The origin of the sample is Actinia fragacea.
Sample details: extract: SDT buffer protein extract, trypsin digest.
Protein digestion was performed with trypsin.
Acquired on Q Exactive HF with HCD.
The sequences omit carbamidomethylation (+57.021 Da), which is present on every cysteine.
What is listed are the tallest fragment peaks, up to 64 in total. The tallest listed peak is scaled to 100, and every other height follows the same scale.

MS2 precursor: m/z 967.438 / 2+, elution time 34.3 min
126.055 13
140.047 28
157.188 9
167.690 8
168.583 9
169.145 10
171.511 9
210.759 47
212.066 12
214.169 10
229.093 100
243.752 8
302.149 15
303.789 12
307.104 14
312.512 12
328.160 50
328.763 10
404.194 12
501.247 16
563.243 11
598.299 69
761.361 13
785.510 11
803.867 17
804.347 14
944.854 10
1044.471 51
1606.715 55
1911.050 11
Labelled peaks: y3 +PCK 404.19; y4 +P 501.25; y5 +P 598.30; y6 +Y 761.36; y14 1606.72; y14^2 803.87; b2 +NN 229.09; b3 +V 328.16; b10 1044.47; b2-NH3 212.07; int(PSTYN) 563.24
Suggested sequence: NNVPSTYNPGEYPPPCK (90%)
Chemical formula: C85H124N22O28S | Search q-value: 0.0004 | Residues whose order the peaks leave open: P4-G10, P15-K17